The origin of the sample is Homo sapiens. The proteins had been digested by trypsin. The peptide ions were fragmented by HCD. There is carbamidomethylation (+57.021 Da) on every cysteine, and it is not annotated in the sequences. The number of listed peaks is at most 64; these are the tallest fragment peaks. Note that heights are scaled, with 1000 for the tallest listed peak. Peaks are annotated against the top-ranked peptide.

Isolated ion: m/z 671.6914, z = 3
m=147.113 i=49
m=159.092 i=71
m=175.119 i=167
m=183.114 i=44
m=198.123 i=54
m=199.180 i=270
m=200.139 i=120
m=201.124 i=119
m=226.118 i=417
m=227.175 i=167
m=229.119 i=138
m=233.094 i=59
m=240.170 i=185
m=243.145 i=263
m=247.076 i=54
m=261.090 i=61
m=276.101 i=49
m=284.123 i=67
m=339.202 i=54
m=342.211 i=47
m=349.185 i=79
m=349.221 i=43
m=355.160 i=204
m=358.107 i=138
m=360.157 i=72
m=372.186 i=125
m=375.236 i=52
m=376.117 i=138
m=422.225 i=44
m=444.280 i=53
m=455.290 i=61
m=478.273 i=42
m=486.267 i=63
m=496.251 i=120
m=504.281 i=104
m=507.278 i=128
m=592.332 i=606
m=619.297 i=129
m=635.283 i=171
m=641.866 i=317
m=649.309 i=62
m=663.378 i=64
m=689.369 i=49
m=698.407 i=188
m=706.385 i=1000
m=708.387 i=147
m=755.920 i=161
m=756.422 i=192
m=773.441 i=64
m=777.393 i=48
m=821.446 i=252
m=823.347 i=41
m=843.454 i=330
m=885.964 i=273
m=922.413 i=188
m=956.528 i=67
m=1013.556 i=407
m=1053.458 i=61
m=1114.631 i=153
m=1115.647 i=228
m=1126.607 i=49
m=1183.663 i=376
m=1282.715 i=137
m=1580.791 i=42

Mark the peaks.
* 175.119 = y1
* 349.185 = y3
* 496.251 = y4
* 706.385 = y6
* 843.454 = y7
* 422.225 = y7^2
* 956.528 = y8
* 1013.556 = y9
* 507.278 = y9^2
* 1183.663 = y11
* 592.332 = y11^2
* 1282.715 = y12
* 641.866 = y12^2
* 698.407 = y13^2
* 755.920 = y14^2
* 821.446 = y15^2
* 885.964 = y16^2
* 243.145 = b2
* 372.186 = b3
* 689.369 = y6-NH3
* 226.118 = b2-NH3
* 355.160 = b3-NH3
* 201.124 = int(DL-CO)
* 229.119 = int(DL)
* 233.094 = int(EM-CO)
* 247.076 = int(MD)
* 261.090 = int(EM)
* 358.107 = int(EMD-H2O)
* 360.157 = int(MDL)
* 376.117 = int(EMD)
* 756.422 = y14^2 iso1

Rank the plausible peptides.
[+43.0058]-AKEMDLVGLGLHPLFSSR, very high

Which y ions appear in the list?
y1, y3, y4, y6, y7, y8, y9, y11, y12, y13, y14, y15 and y16.